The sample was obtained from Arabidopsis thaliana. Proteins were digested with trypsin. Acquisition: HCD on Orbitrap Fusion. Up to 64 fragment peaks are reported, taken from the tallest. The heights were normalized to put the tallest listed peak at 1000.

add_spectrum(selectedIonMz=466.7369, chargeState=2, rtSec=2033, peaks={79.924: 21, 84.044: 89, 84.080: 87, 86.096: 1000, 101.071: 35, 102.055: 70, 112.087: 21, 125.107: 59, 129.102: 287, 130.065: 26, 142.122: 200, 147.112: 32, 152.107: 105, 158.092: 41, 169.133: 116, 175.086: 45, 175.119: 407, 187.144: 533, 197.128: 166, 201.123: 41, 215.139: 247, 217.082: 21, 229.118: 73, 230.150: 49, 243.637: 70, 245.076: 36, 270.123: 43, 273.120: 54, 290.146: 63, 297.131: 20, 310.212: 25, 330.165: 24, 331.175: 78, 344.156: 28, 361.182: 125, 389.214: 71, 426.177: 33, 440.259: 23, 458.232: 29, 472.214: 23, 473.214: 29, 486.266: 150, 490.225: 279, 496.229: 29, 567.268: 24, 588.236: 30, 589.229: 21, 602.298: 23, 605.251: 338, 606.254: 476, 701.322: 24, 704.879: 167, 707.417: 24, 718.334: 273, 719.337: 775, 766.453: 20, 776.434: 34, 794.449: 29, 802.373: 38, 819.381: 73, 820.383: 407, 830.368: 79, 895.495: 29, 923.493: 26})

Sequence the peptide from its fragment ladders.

The 2+ precursor at m/z 466.7369 corresponds to a neutral mass of 931.459 Da.

From a start of water plus a proton (19.018), the y ions read from the C-terminal end:
y1 175.119: +156.101 = R
y2 290.146: +115.027 = D
y3 361.182: +71.036 = A
y4 490.225: +129.043 = E
y5 605.251: +115.026 = D
y6 718.334: +113.083 = L/I
y7 819.381: +101.047 = T
From the final y ion to the full peptide (MH+): 113.09 = L/I

The peptide assignment is LTLDEADR, for which the calculated mass is 931.461 Da. Telling L from I takes more than these masses.

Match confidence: 0.99
Labelled peaks: Imm-E-H2O at 84.044 | Imm-L/I at 86.096 | Imm-E at 102.055 | Imm-R-NH3 at 112.087 | y(1)-NH3 at 158.092 | y(1) at 175.119 | a(2) at 187.144 | b(2)-H2O at 197.128 | int LD-CO at 201.123 | b(2) at 215.139 | int DE-CO at 217.082 | int LD at 229.118 | int DE at 245.076 | y(2)-NH3 at 273.120 | y(2) at 290.146 | b(3)-H2O at 310.212 | int TLD at 330.165 | y(3)-NH3 at 344.156 | y(3) at 361.182 | y(4)-H2O at 472.214 | y(4) at 490.225 | y(5) at 605.251 | y(6) at 718.334 | y(7) at 819.381